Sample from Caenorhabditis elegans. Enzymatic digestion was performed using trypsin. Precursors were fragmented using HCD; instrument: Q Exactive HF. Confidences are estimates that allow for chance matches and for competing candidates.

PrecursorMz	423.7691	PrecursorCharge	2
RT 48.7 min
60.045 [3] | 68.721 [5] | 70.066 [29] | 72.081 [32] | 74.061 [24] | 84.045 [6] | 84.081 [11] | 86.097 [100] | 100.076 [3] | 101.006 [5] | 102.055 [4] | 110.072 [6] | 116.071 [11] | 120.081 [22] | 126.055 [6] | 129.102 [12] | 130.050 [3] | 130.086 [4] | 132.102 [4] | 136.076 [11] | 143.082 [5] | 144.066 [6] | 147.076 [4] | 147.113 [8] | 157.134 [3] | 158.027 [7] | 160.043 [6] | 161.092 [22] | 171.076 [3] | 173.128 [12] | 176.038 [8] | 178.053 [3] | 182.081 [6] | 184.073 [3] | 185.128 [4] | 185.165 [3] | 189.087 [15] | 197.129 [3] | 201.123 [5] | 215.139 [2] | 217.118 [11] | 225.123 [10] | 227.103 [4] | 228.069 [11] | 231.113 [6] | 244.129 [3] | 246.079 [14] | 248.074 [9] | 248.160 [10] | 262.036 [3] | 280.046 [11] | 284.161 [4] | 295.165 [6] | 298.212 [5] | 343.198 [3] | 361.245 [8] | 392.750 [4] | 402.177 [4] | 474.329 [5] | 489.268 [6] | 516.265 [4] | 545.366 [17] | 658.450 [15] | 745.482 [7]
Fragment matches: 86.097: immonium L/I, 74.061: a1, 161.092: a2, 545.366: y5, 189.087: b2, 658.450: y6, 129.102: y1-18, 84.081: immonium K-17, 248.160: y2, 147.113: y1, 361.245: y3, 745.482: y7, 474.329: y4, 298.212: int. LAI, 284.161: b3-18, 130.086: y1-17, 171.076: b2-18, 60.045: immonium S
Top hit: TSLAIITK
Match probability: 99%
Modified residues: none; Bond coverage: 7 of 7; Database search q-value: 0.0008; Protein: DAF-16/FOXO Controlled, germline Tumor affecting (dct-16, Q9XX57); Location: 45-52; Neutral mass: 845.524 Da; Order taken from the database: none